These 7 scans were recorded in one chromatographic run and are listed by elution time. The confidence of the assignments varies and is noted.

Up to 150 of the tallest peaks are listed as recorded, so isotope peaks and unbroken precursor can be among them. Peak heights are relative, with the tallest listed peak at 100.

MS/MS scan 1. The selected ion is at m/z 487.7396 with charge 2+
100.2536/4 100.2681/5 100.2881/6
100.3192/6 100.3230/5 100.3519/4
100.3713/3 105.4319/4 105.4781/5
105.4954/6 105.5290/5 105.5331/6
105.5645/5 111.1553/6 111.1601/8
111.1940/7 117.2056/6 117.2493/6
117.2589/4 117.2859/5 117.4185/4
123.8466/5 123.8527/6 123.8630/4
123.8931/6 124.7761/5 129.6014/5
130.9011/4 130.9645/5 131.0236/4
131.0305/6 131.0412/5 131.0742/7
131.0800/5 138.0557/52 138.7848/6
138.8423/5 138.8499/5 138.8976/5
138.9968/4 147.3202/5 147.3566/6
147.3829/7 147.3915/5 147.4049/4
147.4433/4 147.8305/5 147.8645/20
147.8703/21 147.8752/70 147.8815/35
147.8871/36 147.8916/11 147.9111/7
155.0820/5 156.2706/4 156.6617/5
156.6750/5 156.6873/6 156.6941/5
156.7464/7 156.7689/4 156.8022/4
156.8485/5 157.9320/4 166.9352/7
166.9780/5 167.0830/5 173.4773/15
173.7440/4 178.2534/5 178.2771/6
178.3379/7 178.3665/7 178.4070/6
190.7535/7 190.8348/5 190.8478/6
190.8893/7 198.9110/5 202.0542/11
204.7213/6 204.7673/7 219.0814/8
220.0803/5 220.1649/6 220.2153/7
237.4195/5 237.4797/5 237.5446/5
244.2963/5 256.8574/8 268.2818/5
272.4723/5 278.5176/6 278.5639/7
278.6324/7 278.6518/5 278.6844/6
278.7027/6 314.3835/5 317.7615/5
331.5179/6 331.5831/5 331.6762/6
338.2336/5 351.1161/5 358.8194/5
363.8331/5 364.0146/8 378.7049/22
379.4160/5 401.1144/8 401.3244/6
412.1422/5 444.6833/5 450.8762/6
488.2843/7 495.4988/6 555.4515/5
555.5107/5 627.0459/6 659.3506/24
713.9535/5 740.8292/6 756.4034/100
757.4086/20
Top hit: AM[Oxidation]PGGSSVPR (uncertain, 60%)
Precursor neutral mass: 973.465 Da
Matched peaks: y8+ = 756.4034 | y7+ = 659.3506 | y8++ = 378.7049 | y8+ M+1 = 757.4086 | b2+ = 219.0814 | b2-CH4SO+ = 155.0820

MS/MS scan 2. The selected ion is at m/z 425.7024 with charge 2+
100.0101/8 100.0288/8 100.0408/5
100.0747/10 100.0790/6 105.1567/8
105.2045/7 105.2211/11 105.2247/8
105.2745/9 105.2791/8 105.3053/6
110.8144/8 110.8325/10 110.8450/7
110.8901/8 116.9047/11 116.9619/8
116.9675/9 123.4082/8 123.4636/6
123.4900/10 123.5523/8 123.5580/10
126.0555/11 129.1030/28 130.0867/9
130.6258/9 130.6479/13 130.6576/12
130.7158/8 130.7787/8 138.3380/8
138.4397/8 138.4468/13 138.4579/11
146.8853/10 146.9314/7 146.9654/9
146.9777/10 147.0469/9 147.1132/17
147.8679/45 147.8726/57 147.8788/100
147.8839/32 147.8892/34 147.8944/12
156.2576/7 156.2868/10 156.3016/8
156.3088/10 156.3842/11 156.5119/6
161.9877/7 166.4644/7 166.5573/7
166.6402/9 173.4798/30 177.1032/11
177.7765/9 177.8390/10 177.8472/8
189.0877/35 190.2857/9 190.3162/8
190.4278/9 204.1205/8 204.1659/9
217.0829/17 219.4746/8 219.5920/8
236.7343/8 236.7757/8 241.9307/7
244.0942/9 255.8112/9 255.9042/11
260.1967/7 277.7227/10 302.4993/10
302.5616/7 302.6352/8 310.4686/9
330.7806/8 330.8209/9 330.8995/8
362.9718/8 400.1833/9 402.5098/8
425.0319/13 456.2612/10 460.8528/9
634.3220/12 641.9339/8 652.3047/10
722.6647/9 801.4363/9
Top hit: SENEMLK (favoured, 75%)
Precursor neutral mass: 849.390 Da
Matched peaks: a2+ = 189.0877 | y1-H2O+ = 129.1030 | y1+ = 147.1132 | b2+ = 217.0829 | y5+ = 634.3220 | y1-NH3+ = 130.0867 | y2+ = 260.1967

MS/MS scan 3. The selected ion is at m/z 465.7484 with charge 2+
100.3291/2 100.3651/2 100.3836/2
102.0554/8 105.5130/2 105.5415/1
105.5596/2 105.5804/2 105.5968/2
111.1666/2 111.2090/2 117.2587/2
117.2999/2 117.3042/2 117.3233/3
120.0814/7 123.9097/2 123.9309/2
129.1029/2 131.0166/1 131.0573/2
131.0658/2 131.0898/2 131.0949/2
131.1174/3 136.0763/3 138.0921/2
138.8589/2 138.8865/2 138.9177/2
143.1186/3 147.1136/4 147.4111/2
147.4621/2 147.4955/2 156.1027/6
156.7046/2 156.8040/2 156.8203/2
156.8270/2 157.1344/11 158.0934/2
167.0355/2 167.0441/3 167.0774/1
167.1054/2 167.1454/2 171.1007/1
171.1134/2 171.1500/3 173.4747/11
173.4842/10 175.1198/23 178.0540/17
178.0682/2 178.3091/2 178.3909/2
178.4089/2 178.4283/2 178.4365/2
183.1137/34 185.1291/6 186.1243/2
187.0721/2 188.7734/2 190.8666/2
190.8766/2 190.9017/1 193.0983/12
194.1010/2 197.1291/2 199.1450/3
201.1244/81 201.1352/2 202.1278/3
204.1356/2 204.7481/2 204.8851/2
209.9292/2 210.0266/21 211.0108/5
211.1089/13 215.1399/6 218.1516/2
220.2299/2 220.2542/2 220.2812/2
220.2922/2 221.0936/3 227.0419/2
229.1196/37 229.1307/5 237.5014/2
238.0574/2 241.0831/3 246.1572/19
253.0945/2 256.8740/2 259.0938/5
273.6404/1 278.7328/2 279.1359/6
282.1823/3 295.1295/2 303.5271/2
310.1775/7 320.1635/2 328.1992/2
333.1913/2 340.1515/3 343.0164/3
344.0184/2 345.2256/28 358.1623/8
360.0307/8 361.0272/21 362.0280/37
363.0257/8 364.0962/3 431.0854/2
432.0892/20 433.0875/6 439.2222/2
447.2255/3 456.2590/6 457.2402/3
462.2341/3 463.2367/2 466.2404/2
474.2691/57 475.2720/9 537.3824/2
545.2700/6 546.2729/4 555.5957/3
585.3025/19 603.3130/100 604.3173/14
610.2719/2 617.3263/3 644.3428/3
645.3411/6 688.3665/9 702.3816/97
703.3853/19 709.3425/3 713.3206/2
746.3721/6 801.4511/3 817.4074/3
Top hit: EVVEEVAR (secure, 99%)
PTMs: none | Error: +0.5 ppm | Source protein: 3-isopropylmalate dehydrogenase (leuB, Q726X1) | Protein positions: 204-211 | Precursor neutral mass: 929.482 Da | Residues whose order the peaks leave open: none
Matched peaks: y5+ = 603.3130 | y6+ = 702.3816 | a2+ = 201.1244 | y4+ = 474.2691 | b2+ = 229.1196 | y3+ = 345.2256 | y1+ = 175.1198 | y2+ = 246.1572 | y5-H2O+ = 585.3025 | y6+ M+1 = 703.3853 | y5+ M+1 = 604.3173 | b2-H2O+ = 211.1089 | y4+ M+1 = 475.2720 | internal VEE = 358.1623 | a1+ = 102.0554 | b3-H2O+ = 310.1775 | y4-H2O+ = 456.2590 | internal EE = 259.0938 | y2-NH3+ = 229.1307 | internal VEE-H2O = 340.1515 | internal VV-CO = 171.1500 | internal VA-CO = 143.1186 | internal VV = 199.1450 | a2+ M+1 = 202.1278 | internal EE-H2O = 241.0831 | precursor-NH3++ = 457.2402 | y7+ = 801.4511 | y1-NH3+ = 158.0934 | b4-H2O+ = 439.2222 | y3-NH3+ = 328.1992 | internal VA = 171.1134

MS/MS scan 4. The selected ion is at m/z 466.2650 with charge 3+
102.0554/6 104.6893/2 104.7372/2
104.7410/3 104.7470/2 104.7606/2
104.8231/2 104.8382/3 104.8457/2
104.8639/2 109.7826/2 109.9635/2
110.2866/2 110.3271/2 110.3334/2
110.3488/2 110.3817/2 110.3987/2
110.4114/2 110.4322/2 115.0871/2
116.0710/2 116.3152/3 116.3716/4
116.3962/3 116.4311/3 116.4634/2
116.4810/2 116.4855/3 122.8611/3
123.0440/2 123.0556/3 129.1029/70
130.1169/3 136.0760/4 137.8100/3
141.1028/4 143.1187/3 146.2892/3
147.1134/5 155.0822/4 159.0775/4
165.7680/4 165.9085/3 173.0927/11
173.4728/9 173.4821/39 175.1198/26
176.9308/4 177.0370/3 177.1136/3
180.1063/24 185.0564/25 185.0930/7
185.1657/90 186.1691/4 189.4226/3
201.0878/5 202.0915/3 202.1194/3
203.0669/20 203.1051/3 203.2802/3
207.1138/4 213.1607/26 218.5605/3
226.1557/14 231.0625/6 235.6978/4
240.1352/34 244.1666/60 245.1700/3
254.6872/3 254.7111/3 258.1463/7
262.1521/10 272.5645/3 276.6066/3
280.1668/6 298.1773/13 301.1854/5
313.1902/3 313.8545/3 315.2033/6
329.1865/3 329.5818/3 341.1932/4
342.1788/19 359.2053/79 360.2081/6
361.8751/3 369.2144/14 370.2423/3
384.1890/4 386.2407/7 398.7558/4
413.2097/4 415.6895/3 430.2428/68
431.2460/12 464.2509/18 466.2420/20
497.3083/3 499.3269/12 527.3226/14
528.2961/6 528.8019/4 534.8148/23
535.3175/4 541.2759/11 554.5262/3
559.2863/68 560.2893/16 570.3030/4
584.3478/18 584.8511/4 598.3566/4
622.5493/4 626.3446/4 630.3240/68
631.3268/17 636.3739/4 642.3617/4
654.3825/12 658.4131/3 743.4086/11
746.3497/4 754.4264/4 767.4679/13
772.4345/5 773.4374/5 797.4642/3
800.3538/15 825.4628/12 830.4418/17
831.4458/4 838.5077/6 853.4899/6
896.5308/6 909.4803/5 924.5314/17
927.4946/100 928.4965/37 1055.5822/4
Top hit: LVEKPSIAEAPSR (secure, 99%)
PTMs: none | Error: +0.7 ppm | Source protein: UTP--glucose-1-phosphate uridylyltransferase (galU, Q72CK0) | Protein positions: 189-201 | Precursor neutral mass: 1395.773 Da | Residues whose order the peaks leave open: L1-V2
Matched peaks: y9+ = 927.4946 | a2+ = 185.1657 | y3+ = 359.2053 | y4+ = 430.2428 | y5+ = 559.2863 | y6+ = 630.3240 | y9+ M+1 = 928.4965 | internal EK-H2O = 240.1352 | b2+ = 213.1607 | y1+ = 175.1198 | y3++ = 180.1063 | y3-NH3+ = 342.1788 | y9++ = 464.2509 | y6+ M+1 = 631.3268 | y8+ = 830.4418 | y5+ M+1 = 560.2893 | internal KP = 226.1557 | internal PSIA = 369.2144 | internal PSI = 298.1773 | b7+ = 767.4679 | y4+ M+1 = 431.2460 | b6+ = 654.3825 | y5-H2O+ = 541.2759 | y7+ = 743.4086 | internal AE-CO = 173.0927 | y2+ = 262.1521 | internal EK = 258.1463 | internal PS = 185.0930 | internal PSI-H2O = 280.1668 | Imm-E = 102.0554 | b8+ = 838.5077 | y3+ M+1 = 360.2081 | y10++ = 528.2961 | internal AE = 201.0878 | y9-H2O+ = 909.4803 | a2+ M+1 = 186.1691 | y4-NH3++ = 207.1138 | y8+ M+1 = 831.4458 | y10++ M+1 = 528.8019 | b6-H2O+ = 636.3739 | y10+ = 1055.5822 | y3-H2O+ = 341.1932 | internal KPS = 313.1902

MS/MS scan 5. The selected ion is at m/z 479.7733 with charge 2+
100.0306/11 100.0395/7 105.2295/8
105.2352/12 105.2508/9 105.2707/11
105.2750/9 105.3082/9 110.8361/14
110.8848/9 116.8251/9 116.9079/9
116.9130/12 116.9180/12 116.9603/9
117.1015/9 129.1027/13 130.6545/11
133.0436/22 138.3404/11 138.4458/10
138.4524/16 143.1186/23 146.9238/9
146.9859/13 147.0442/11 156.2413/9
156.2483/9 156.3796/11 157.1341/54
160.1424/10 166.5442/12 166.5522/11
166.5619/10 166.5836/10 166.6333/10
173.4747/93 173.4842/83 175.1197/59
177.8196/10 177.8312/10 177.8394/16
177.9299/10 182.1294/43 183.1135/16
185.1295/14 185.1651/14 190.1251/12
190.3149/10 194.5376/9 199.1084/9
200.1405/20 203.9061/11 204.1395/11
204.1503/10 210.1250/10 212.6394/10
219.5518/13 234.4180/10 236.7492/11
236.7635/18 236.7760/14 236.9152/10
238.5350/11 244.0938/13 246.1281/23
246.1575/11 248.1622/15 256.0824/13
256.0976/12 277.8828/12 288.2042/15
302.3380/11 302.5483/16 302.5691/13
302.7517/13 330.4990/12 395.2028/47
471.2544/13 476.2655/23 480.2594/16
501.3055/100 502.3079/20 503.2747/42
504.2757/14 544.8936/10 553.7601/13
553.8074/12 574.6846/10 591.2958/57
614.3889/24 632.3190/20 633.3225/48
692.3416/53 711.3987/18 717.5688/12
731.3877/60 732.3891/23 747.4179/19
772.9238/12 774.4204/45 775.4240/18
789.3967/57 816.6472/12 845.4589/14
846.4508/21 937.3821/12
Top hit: LAC[Carbamidomethyl]IGPVTK (secure, 99%)
PTMs: carbamidomethylation on C3 | Error: +0.3 ppm | Source protein: uroporphyrinogen-III C-methyltransferase (DVU_0734, Q72E45) | Protein positions: 462-470 | Precursor neutral mass: 957.532 Da | Residues whose order the peaks leave open: G5-V7, T8-K9
Matched peaks: y5+ = 501.3055 | a2+ = 157.1341 | y7+ = 774.4204 | y6+ = 614.3889 | Imm-C(cam) = 133.0436 | y5+ M+1 = 502.3079 | y7+ M+1 = 775.4240 | y2+ = 248.1622 | y8+ = 845.4589 | b2+ = 185.1295 | y1-H2O+ = 129.1027

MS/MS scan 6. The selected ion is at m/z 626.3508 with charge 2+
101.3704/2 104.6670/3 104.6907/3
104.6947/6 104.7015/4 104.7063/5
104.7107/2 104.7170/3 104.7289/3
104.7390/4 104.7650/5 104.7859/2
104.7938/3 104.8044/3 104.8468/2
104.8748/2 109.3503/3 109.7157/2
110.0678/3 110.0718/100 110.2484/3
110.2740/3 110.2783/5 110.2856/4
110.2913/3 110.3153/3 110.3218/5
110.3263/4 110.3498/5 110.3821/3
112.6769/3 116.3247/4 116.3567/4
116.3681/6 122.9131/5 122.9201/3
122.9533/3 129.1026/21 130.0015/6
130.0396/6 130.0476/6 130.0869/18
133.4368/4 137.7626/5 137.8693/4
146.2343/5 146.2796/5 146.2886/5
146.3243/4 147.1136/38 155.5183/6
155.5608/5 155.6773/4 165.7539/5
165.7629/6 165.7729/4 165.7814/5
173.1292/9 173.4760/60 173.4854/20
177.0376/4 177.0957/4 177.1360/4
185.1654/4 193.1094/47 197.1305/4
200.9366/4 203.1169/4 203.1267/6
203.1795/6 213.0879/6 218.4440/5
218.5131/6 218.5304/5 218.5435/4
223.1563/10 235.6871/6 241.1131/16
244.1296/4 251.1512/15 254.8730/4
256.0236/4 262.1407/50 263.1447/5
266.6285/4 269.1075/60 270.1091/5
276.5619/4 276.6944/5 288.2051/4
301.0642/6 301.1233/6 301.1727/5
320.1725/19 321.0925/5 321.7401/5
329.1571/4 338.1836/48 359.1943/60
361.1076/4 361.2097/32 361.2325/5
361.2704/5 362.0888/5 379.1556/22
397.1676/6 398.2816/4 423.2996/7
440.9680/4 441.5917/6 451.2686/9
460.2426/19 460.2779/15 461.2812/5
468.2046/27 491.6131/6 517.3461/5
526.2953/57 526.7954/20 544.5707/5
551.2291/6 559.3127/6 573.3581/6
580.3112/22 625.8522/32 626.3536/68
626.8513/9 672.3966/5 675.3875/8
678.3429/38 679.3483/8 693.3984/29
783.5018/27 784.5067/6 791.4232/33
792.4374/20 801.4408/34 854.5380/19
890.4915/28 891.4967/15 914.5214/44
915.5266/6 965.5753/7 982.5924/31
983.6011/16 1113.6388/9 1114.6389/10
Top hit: SLHLEIVTPDK (secure, 99%)
PTMs: none | Error: -0.0 ppm | Source protein: ATP synthase epsilon chain (atpC, Q72E05) | Protein positions: 4-14 | Precursor neutral mass: 1250.687 Da | Residues whose order the peaks leave open: S1-L2
Matched peaks: Imm-H = 110.0718 | precursor++ = 626.3536 | y3+ = 359.1943 | y9++ = 526.2953 | y2+ = 262.1407 | b3+ = 338.1836 | y8+ = 914.5214 | y1+ = 147.1136 | y7+ = 801.4408 | b6+ = 693.3984 | b5+ = 580.3112 | y1-H2O+ = 129.1026 | y9++ M+1 = 526.7954 | y4+ = 460.2426 | b3-H2O+ = 320.1725 | y1-NH3+ = 130.0869 | internal LH = 251.1512 | internal LH-CO = 223.1563 | a2+ = 173.1292 | b4+ = 451.2686 | precursor++ M+1 = 626.8513 | b6-H2O+ = 675.3875 | y5+ = 559.3127 | internal PD = 213.0879 | y8+ M+1 = 915.5266 | y6+ = 672.3966 | y2+ M+1 = 263.1447 | y2-H2O+ = 244.1296
Likely also present: HMQAPLIVVDK [z=2] - b2+ = 269.1075 | y3+ = 361.2097 | b3+ = 397.1676 | y4+ = 460.2779 | b4+ = 468.2046 | b6+ = 678.3429 | y7+ = 783.5018 | b7+ = 791.4232 | y8+ = 854.5380 | b8+ = 890.4915 | y9+ = 982.5924 | y10+ = 1113.6388

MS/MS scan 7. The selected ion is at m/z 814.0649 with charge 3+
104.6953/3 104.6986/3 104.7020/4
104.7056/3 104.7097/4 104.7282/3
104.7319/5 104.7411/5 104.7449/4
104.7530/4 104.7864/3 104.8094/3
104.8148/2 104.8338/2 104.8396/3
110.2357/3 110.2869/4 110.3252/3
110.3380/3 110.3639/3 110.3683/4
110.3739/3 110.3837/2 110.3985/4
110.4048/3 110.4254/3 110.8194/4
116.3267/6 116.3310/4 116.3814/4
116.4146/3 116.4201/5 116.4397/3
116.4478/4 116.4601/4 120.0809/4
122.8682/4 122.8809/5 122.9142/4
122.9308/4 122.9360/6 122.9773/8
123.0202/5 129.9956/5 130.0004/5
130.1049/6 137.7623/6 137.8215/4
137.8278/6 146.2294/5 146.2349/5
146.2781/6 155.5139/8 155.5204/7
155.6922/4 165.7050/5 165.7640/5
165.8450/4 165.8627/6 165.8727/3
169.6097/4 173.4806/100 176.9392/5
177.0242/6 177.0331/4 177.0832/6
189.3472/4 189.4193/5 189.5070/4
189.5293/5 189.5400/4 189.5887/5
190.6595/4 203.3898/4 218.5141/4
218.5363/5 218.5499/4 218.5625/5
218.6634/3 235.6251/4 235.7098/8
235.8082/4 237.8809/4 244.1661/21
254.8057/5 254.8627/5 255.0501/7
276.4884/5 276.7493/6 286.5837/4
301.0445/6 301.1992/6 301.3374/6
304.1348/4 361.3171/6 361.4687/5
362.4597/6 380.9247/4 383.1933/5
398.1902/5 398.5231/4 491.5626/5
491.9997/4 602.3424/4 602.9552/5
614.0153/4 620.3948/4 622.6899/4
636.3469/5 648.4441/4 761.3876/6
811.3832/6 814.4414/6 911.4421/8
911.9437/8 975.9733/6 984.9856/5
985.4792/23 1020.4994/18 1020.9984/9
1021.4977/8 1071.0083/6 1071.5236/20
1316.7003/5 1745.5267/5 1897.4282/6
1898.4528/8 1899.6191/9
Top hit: ADLTAFWDEGTDRYAVVQGTPK (uncertain, 60%)
Precursor neutral mass: 2439.173 Da
Matched peaks: y2+ = 244.1661 | y18++ = 1020.4994 | y18++ M+1 = 1020.9984 | y18++ M+2 = 1021.4977 | y16++ = 911.4421 | y16++ M+1 = 911.9437 | y17-H2O++ = 975.9733 | y19++ = 1071.0083 | b4-H2O+ = 383.1933 | y17++ = 984.9856 | y12-H2O+ = 1316.7003 | Imm-F = 120.0809

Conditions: Sample organism: Nitratidesulfovibrio vulgaris str. Hildenborough. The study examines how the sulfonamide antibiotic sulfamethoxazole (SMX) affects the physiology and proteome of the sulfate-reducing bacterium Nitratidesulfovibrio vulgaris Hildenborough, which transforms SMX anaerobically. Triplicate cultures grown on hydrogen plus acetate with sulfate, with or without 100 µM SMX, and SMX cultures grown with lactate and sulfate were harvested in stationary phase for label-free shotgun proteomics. Peptides were produced with trypsin as the protease. Instrument: Orbitrap Fusion (fragmentation by HCD).